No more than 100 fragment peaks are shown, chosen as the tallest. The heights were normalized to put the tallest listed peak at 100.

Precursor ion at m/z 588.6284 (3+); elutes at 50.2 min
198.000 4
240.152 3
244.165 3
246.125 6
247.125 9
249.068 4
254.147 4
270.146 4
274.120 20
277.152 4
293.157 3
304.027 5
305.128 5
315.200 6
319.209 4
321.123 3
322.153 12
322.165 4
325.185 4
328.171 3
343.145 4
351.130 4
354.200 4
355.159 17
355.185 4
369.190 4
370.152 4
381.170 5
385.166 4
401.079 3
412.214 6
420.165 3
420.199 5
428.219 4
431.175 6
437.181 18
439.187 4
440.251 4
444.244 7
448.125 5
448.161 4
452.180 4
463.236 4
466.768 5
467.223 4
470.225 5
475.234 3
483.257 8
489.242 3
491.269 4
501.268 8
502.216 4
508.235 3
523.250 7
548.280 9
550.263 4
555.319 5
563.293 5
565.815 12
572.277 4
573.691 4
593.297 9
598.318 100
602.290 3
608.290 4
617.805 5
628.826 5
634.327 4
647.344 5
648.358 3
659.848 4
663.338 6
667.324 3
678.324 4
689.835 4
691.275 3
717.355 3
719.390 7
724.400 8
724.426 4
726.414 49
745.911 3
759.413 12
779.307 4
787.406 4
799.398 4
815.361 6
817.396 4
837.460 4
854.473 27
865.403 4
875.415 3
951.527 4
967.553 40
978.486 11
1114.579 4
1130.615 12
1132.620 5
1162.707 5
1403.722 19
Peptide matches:
1) SC(cam)LSWYLQKPGEAPK, probability 99%
Modified residues: carbamidomethylation on C2
Calculated mass: 1762.8712 Da
Precursor mass error: -4.5 ppm
Matched intensity: 50%
Bond coverage: 10 of 14
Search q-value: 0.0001
Neutral mass: 1762.863 Da
Assignments:
m/z 598.318: y6
m/z 726.414: y7
m/z 967.553: y9
m/z 854.473: y8
m/z 274.120: internal-C(cam)L
m/z 1403.722: y12
m/z 437.181: internal-SWY
m/z 355.159: internal-PGEA
m/z 1130.615: y10
m/z 565.815: y10^2
m/z 483.257: y5-H2O
m/z 501.268: y5
m/z 444.244: y4
m/z 315.200: y3
m/z 246.125: internal-C(cam)L-CO
m/z 343.145: b3-H2O
m/z 779.307: b6-H2O
m/z 550.263: internal-LSWY
m/z 277.152: internal-YL
m/z 463.236: internal-WYL
m/z 244.165: y2

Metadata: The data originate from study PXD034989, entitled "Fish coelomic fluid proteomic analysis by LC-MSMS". Proteolytic enzyme: trypsin. The mass spectrometer was timsTOF Pro.